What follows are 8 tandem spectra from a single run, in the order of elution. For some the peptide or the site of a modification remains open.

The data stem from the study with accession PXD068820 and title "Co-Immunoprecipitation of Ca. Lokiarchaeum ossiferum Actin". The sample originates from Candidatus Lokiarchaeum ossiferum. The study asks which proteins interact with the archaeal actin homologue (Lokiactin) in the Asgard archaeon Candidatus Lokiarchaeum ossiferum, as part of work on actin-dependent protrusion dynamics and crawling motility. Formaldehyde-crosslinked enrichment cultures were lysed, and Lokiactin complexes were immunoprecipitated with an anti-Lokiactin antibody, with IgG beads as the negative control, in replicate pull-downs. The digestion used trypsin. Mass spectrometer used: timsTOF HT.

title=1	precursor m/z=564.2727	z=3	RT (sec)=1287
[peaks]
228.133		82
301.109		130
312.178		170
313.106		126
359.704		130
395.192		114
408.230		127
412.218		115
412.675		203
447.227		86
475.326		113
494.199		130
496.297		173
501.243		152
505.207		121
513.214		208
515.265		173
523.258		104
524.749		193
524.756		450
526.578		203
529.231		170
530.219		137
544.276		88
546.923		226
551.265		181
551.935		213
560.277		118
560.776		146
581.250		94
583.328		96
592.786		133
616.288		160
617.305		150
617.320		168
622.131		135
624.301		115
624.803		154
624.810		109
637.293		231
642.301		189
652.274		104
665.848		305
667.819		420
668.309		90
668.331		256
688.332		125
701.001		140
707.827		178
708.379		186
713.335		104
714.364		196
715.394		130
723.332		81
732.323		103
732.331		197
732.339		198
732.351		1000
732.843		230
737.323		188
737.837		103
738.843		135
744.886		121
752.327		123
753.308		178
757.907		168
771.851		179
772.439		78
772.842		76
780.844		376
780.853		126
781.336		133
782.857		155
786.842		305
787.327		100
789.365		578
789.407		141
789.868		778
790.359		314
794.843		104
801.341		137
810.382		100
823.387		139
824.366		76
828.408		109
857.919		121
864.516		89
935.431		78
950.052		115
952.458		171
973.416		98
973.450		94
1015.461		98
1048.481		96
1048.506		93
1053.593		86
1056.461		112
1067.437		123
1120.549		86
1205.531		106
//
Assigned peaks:
| m/z | ion |
|---|---|
| 408.23 | y(3) +FNK |
| 523.26 | y(4) +N[Deamidated] |
| 637.29 | y(5) +N |
| 752.33 | y(6) +D |
| 1048.51 | y(9) +PKA |
| 524.76 | y(9) 2+ |
| 560.28 | y(10) 2+ +A |
| 624.30 | y(11) 2+ +Q |
| 667.82 | y(12) 2+ +S |
| 732.34 | y(13) 2+ +E |
| 789.37 | y(14) 2+ +N |
| 526.58 | y(14) 3+ |
| 228.13 | b(2) +LN |
| 642.30 | b(12) 2+ |
| 772.84 | b(14) 2+ +FN |
| 551.27 | y(10)-H2O 2+ |
| 780.85 | y(14)-NH3 2+ |
| 723.33 | b(7)-NH3 |
| 560.78 | y(10) 2+ isotope |
| 624.80 | y(11) 2+ isotope |
| 732.84 | y(13) 2+ isotope |
| 789.87 | y(14) 2+ isotope |
Best hit: LNESQAPKADNN[Deamidated]FNK (favoured) or LNESQAPKADNNFN[Deamidated]K (outside chance) or LNESQAPKADN[Deamidated]NFNK (outside chance)
The doubt is over which residue is modified.

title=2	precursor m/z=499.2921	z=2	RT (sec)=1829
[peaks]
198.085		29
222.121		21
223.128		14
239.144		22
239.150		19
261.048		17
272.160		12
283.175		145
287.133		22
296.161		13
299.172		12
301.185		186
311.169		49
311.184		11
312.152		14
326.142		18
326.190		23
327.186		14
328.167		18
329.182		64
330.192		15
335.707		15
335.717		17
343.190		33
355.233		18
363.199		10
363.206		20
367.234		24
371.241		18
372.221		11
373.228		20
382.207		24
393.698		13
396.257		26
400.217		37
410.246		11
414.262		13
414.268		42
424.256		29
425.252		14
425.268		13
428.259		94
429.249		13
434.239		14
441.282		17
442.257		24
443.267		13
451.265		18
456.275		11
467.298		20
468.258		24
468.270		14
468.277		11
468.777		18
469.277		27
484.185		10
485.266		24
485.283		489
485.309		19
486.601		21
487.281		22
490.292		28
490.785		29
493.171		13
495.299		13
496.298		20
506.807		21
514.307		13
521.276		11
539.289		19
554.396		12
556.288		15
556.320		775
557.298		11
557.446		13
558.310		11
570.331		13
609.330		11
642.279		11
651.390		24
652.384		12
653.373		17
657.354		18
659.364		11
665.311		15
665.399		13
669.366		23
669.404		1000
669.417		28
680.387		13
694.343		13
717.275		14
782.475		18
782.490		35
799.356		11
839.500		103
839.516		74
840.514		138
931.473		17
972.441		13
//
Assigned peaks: -
Best hit: no reliable match

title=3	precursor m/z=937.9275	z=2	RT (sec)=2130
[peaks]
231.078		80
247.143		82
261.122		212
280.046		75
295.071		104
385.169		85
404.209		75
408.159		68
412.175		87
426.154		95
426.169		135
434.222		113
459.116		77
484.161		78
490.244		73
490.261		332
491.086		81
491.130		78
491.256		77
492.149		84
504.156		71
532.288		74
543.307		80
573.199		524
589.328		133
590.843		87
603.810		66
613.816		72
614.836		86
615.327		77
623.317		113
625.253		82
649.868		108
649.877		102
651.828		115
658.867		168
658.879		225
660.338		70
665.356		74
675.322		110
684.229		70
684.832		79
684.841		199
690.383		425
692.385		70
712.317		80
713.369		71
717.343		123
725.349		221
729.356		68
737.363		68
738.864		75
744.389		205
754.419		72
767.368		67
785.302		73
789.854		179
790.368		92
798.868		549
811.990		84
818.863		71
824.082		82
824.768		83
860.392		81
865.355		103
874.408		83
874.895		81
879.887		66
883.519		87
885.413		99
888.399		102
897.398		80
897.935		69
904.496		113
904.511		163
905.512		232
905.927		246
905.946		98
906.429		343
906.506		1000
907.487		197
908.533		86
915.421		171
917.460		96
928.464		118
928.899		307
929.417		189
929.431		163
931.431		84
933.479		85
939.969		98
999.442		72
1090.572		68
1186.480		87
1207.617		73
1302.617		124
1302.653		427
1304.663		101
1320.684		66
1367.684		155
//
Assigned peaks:
| m/z | ion |
|---|---|
| 490.26 | y(4) |
| 589.33 | y(5) +V |
| 690.38 | y(6) +T |
| 904.51 | y(8) +TI |
| 1090.57 | y(10) +GE |
| 1302.65 | y(12) +PD |
| 651.83 | y(12) 2+ |
| 725.35 | y(13) 2+ +M[Oxidation] |
| 888.40 | y(15) 2+ +YM[Dioxidation] |
| 426.17 | b(3) +VYM[Dioxidation] |
| 573.20 | b(4) +M[Oxidation] |
| 879.89 | y(15)-NH3 2+ |
| 408.16 | b(3)-H2O |
| 905.93 | precursor-CH4SO 2+ |
| 929.42 | precursor-NH3 2+ |
| 906.43 | precursor-CH4SO 2+ isotope |
Best hit: VYM[Dioxidation]M[Oxidation]PDGETITVSVER (probable)

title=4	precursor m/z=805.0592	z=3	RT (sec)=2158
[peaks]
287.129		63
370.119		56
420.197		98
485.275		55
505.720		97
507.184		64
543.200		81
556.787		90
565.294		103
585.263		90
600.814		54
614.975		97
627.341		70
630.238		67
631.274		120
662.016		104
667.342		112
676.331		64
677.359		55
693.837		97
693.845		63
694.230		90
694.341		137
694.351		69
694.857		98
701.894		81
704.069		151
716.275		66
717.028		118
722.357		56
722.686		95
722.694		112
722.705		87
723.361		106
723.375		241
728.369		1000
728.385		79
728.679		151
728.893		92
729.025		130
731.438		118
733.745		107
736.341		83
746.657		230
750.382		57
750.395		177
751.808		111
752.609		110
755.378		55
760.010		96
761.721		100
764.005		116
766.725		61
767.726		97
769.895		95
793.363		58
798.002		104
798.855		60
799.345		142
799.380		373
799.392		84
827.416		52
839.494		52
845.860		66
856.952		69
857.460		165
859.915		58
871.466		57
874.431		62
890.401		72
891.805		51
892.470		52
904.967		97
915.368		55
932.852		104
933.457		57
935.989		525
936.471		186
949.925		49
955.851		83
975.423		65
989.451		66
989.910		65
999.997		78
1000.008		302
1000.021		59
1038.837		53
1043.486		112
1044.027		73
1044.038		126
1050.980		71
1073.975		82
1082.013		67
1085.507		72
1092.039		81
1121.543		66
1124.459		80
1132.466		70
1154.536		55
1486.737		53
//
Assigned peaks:
| m/z | ion |
|---|---|
| 565.29 | y(10) 2+ |
| 600.81 | y(11) 2+ +A |
| 693.85 | y(13) 2+ +GE |
| 750.40 | y(14) 2+ +L |
| 856.95 | y(16) 2+ +NV |
| 892.47 | y(17) 2+ +A |
| 935.99 | y(18) 2+ +S |
| 1000.01 | y(19) 2+ +Q |
| 1092.04 | y(21) 2+ +PS |
| 728.37 | y(21) 3+ |
| 543.20 | b(5) |
| 630.24 | b(6) +S |
| 827.42 | b(16) 2+ |
| 1085.51 | b(21) 2+ |
| 556.79 | y(10)-NH3 2+ |
| 799.38 | precursor-NH3 3+ |
| 485.28 | internal QKLN[Deamidated] |
| 585.26 | internal PSQSAN |
| 694.35 | y(13) 2+ isotope |
| 694.86 | y(13) 2+ 2nd isotope |
Best hit: DDPSQSANVLGEAQKLN[Deamidated]DSQAPK (uncertain) or DDPSQSANVLGEAQ[Deamidated]KLNDSQAPK (outside chance) or DDPSQSANVLGEAQKLNDSQ[Deamidated]APK (outside chance)
The doubt is over which residue is modified.

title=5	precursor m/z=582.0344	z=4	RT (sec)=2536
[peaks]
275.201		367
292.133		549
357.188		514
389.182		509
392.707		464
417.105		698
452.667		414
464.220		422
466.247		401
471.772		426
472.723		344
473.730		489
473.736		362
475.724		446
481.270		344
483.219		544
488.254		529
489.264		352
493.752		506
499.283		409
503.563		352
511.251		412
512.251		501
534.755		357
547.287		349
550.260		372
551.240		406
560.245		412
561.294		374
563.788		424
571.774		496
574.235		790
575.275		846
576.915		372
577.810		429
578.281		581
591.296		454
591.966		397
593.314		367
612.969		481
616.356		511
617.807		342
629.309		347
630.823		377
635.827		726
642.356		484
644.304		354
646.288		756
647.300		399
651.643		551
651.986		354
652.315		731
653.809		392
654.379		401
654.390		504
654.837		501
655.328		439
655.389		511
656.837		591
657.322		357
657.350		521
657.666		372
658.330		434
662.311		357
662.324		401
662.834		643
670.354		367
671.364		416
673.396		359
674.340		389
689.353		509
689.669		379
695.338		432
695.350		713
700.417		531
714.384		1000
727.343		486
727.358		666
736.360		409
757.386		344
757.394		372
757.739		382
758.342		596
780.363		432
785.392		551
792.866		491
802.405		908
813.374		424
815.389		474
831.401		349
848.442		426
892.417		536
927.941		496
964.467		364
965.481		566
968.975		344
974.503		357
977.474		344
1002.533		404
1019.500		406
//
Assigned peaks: -
Best hit: not identified

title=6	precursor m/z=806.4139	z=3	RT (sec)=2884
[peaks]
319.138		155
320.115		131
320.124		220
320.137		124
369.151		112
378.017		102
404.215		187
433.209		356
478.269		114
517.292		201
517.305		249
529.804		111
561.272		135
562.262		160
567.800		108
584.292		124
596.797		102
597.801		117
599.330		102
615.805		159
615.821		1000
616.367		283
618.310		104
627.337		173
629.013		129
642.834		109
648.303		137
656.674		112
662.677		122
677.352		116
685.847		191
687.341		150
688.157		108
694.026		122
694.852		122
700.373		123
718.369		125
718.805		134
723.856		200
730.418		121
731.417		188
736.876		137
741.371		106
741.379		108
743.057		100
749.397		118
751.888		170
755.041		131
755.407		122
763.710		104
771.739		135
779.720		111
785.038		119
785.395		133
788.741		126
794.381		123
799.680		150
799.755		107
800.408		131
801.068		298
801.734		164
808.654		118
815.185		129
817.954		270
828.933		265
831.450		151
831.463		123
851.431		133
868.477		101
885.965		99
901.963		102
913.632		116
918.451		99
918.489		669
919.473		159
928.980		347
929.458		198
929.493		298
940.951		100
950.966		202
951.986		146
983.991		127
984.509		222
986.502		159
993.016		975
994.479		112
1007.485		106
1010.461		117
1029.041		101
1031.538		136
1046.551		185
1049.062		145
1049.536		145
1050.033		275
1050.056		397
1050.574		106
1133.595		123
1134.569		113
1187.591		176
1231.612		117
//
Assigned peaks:
| m/z | ion |
|---|---|
| 404.22 | y(4) |
| 517.29 | y(5) +L |
| 616.37 | y(6) +V |
| 730.42 | y(7) +N |
| 831.46 | y(8) +T |
| 918.49 | y(9) +S |
| 1046.55 | y(10) +Q |
| 1133.60 | y(11) +S |
| 615.82 | y(12) 2+ +P |
| 851.43 | y(16) 2+ |
| 929.49 | y(17) 2+ +R |
| 1050.06 | y(19) 2+ +IQ |
| 700.37 | y(19) 3+ |
| 749.40 | y(20) 3+ +F |
| 319.14 | b(3) +NGF |
| 642.83 | b(11) 2+ |
| 950.97 | b(17) 2+ |
| 599.33 | y(6)-NH3 |
| 984.51 | y(18)-H2O 2+ |
| 677.35 | b(12)-H2O 2+ |
| 741.38 | b(13)-H2O 2+ |
| 785.40 | b(14)-NH3 2+ |
| 800.41 | precursor-H2O 3+ |
Best hit: NGFIQRLKDDPSQSTNVLGEAK (favoured)

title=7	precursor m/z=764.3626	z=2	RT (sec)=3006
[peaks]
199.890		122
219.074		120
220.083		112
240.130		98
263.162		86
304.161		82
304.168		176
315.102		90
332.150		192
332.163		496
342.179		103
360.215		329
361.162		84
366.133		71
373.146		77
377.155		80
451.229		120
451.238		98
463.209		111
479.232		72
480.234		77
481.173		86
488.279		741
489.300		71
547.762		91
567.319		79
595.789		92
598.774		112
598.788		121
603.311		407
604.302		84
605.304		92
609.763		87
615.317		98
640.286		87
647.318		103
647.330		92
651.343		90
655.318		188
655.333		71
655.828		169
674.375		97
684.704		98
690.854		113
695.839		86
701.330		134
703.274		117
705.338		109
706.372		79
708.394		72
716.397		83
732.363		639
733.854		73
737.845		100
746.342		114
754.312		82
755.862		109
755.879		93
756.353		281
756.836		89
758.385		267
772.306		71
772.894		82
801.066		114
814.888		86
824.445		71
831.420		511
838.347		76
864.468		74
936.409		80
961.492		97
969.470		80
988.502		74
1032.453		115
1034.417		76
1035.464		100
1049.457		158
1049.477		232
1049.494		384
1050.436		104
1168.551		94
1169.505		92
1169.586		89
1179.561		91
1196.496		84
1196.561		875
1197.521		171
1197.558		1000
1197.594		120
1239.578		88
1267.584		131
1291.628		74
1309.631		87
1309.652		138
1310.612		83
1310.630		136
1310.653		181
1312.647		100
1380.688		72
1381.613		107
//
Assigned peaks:
| m/z | ion |
|---|---|
| 488.28 | y(4) |
| 603.31 | y(5) +D |
| 716.40 | y(6) +L |
| 831.42 | y(7) +D |
| 1049.49 | y(8) +W[Dioxidation] |
| 1196.56 | y(9) +F |
| 598.79 | y(9) 2+ |
| 1309.65 | y(10) +L |
| 655.32 | y(10) 2+ |
| 1380.69 | y(11) +A |
| 690.85 | y(11) 2+ |
| 332.16 | b(3) +M[Oxidation]AL |
| 479.23 | b(4) +F |
| 1267.58 | b(10) |
| 1381.61 | b(11) +N |
| 1032.45 | y(8)-NH3 |
| 1291.63 | y(10)-H2O |
| 304.17 | a(3) |
| 451.24 | a(4) |
| 1239.58 | a(10) |
| 732.36 | precursor-CH4SO 2+ |
| 755.86 | precursor-NH3 2+ |
| 342.18 | internal QVN |
| 481.17 | internal FW[Dioxidation]D |
| 1197.56 | y(9) isotope |
| 1310.65 | y(10) isotope |
Best hit: M[Oxidation]ALFW[Dioxidation]DLDQVNK (probable)

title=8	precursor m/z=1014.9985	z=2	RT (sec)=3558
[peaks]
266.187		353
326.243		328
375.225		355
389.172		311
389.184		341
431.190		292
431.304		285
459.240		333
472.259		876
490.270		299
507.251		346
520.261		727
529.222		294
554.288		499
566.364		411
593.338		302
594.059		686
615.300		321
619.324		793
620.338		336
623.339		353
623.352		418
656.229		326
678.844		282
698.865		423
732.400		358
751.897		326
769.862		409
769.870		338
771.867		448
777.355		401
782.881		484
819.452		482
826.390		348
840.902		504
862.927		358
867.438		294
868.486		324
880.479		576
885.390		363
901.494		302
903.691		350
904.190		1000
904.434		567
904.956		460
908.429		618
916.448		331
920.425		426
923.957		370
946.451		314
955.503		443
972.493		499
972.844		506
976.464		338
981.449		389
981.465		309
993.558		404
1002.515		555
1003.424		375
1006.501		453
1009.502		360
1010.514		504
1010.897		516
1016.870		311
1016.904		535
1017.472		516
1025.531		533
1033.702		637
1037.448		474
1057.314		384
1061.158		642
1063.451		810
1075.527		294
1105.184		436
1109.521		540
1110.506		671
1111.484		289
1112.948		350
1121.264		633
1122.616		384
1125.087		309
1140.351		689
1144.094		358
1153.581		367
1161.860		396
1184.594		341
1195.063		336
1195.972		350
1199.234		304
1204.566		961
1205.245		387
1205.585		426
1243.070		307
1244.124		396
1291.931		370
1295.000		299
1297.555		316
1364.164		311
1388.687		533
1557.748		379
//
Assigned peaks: -
Best hit: not identified